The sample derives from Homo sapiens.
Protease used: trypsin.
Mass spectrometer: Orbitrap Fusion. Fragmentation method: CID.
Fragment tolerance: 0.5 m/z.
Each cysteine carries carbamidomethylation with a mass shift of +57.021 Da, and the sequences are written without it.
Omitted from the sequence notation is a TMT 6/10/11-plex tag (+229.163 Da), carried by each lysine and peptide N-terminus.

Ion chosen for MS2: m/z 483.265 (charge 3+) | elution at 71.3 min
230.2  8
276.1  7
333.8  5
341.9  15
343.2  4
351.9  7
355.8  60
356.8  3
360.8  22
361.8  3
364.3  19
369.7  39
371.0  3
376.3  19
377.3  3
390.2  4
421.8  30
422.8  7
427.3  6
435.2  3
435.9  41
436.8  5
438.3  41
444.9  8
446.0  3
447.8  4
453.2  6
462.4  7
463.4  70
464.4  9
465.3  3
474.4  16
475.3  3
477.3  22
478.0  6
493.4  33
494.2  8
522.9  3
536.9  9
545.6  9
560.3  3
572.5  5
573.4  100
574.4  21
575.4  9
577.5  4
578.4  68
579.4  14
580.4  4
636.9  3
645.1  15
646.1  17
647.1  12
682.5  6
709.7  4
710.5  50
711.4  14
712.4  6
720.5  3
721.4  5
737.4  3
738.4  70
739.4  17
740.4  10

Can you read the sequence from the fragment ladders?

In neutral form, the 3+ precursor at m/z 483.265 has a mass of 1446.773 Da.

Here is the y series, read from the C-terminus and starting from water plus a proton (19.018):
y1 376.3: +357.3 = K(+229.16)
y2 463.4: +87.1 = S
y3 578.4: +115.0 = D
y4 738.4: +160.0 = C(+57.02)
From: last y ion; to: whole peptide (MH+); difference: 709.4 = an open gap

b series, read from the N-terminus, starting from a proton (1.007):
b2 474.4: +473.4 = possibly D + E, or F + P, or L/I + M, or M(+15.99) + P, after taking off the terminal +229.16 (order not shown)
b3 573.4: +99.0 = V
b4 710.5: +137.1 = H

Reading, N- to C-terminus: <gap 473.4>VHCDSK (unresolved stretches are given as masses).

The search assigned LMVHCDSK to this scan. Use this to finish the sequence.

473.4: (+229.16)-LM, 473.287 by calculation
The whole peptide comes to 1446.773 Da, against 1446.773 measured.

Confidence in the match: confident
Peaks accounted for: 355.8 b4++; 360.8 y4-H2O++; 369.7 y4++; 376.3 y1; 377.3 y1 13C; 435.9 b5++; 438.3 y5++; 463.4 y2; 464.4 y2 13C; 474.4 b2; 475.3 b2 13C; 477.3 parent-H2O+++; 493.4 b6++; 536.9 b7++; 560.3 y3-H2O; 573.4 b3; 574.4 b3 13C; 578.4 y3; 579.4 y3 13C; 710.5 b4; 711.4 b4 13C; 738.4 y4; 739.4 y4 13C